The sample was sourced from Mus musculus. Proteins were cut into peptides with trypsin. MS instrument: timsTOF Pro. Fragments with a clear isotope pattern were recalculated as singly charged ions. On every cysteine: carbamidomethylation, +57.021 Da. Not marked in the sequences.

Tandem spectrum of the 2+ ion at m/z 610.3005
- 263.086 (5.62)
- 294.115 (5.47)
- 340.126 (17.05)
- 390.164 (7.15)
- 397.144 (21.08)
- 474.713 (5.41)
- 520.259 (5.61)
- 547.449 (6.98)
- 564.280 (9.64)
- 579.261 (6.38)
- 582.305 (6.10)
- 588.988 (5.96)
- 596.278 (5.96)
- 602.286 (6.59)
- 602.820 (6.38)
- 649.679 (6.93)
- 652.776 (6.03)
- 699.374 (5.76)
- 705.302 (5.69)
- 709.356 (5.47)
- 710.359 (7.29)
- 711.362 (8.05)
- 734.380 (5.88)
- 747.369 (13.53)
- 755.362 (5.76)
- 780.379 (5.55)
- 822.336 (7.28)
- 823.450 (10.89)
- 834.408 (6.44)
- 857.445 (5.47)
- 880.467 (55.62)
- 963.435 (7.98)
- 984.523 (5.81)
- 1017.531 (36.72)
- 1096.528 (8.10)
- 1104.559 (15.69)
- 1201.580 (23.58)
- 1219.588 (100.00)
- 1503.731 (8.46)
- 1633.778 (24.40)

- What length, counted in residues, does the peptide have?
  Length: 10 residues.

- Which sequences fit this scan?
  {"DSHGICVIYR": 0.99}

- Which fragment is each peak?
  b3: 340.126
b4: 397.144
y5: 710.359
y6: 823.450
y7: 880.467
y8: 1017.531
y9: 1104.559
precursor: 1219.588

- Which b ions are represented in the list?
  b3 and b4.

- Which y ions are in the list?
  y5, y6, y7, y8 and y9.

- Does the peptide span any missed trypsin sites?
  It has none.